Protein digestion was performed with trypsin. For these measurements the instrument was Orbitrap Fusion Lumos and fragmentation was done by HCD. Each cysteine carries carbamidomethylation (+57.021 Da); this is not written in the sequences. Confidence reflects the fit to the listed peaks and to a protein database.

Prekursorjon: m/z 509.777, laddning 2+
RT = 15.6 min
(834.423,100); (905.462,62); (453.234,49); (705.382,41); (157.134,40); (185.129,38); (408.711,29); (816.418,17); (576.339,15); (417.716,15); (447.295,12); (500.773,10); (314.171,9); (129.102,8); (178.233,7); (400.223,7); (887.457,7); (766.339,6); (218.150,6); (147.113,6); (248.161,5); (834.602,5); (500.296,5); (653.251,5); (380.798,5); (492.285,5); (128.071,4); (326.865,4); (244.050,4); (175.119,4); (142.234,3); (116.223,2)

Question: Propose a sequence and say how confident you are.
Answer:
- LAEEETKAK (confident)

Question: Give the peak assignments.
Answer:
129.102,y1-H2O
147.113,y1
157.134,a2
185.129,b2
218.150,y2
314.171,b3
408.711,y7-H2O²⁺
417.716,y7²⁺
447.295,y4
453.234,y8²⁺
500.773,parent-H2O²⁺
576.339,y5
705.382,y6
816.418,y7-H2O
834.423,y7
887.457,y8-H2O
905.462,y8

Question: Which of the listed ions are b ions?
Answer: b2 and b3.

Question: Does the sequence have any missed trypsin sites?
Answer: Cleavage did not occur after K7; the total is 1.

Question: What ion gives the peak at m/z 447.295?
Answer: What appears at m/z 447.295 is y4, namely the last 4 residues (TKAK), charge 1+.

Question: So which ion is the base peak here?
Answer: What appears at m/z 834.423 is y7, namely the last 7 residues (EEETKAK), charge 1+.